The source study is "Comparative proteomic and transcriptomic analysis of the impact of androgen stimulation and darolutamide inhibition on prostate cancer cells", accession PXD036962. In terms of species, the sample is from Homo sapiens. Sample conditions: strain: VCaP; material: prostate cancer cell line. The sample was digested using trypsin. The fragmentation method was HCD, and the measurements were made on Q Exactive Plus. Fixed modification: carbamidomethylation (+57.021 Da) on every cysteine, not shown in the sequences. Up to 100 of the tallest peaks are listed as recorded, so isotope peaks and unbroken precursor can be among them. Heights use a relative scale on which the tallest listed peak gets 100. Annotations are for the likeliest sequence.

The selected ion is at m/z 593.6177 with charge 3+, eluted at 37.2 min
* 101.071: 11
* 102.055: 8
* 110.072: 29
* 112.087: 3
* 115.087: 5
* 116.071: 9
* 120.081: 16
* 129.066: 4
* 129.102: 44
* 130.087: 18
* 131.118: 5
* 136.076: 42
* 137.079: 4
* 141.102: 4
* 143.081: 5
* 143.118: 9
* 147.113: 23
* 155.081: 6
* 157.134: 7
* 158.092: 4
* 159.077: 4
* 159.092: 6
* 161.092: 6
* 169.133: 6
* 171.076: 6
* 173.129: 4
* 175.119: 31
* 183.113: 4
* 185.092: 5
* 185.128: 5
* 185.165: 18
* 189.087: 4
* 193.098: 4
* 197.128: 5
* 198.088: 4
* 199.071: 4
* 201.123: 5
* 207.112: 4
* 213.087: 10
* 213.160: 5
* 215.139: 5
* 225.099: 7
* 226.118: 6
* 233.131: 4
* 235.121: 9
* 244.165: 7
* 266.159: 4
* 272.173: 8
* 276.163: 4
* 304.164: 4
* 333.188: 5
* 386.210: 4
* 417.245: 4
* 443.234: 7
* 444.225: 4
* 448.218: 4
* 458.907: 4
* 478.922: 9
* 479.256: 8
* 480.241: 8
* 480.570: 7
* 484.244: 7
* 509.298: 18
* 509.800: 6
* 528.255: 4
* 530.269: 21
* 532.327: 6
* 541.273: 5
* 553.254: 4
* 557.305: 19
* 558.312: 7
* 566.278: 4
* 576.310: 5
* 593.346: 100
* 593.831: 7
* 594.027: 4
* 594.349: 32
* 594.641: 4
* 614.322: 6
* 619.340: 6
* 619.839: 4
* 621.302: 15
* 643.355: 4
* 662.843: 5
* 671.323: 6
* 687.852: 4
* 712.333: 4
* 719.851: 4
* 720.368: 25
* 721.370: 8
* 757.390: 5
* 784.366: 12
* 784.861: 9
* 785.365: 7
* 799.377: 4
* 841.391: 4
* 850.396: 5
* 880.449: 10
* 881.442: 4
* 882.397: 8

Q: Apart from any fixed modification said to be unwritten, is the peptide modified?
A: Modified: yes (oxidation on M12).

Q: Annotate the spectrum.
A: 175.12 is y_1 | 304.16 is y_2 | 417.25 is y_3 | 621.30 is y_5 | 784.37 is y_6 | 189.09 is b_2 | 541.27 is b_5 | 882.40 is b_8 | 158.09 is y_1-17 | 557.31 is y_5-64 | 720.37 is y_6-64 | 171.08 is b_2-18 | 198.09 is b_4-18(2+) | 161.09 is a_2 | 102.06 is imm E | 110.07 is imm H | 112.09 is imm R-17 | 136.08 is imm Y | 137.08 is imm Y M+1 | 558.31 is y_5-64 M+1 | 721.37 is y_6-64 M+1 | 785.37 is y_6 M+1

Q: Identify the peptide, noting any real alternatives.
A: {"STSHKPDEIYGM[Oxidation]IER": 0.99}

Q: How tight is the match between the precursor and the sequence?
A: That is an error of +0.4 ppm, since the calculated m/z is 593.6174.

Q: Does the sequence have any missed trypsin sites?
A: Missed cleavages: none.

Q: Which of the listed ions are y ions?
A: y1, y2, y3, y5 and y6.